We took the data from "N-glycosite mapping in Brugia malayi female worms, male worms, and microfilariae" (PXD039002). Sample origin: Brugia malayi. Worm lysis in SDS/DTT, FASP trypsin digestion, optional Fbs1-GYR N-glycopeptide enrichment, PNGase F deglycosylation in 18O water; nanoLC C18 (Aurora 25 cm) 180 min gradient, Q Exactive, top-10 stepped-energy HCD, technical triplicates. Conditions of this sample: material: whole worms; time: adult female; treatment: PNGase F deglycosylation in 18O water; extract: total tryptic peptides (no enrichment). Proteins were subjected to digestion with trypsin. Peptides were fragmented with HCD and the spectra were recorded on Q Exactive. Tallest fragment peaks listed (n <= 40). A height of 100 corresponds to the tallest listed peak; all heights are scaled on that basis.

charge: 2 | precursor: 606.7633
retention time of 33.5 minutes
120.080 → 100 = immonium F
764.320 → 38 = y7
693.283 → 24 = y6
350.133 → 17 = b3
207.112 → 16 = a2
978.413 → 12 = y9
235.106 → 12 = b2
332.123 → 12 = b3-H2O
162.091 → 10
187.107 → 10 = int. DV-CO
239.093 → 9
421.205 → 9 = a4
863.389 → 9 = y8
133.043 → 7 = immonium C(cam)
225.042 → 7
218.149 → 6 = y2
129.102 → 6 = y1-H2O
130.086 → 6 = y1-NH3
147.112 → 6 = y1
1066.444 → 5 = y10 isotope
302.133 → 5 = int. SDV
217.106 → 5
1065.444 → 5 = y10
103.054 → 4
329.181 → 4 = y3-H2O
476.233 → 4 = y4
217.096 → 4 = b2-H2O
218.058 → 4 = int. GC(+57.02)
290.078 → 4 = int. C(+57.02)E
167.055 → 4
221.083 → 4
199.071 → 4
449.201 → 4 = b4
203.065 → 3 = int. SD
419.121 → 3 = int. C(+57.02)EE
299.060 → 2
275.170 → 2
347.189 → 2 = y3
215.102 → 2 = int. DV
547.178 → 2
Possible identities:
#1 FSDVAGC(+57.02)EEAK [near certain, 99%]
Mods: carbamidomethylation on C7
Elemental formula: C50H77N13O20S
Calculated monoisotopic mass: 1211.5129 Da
Precursor mass error: -0.7 ppm
Cleavages seen: 9 of 10
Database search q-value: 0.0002
Neutral mass: 1211.512 Da
Residues the ladder does not order: G6-C7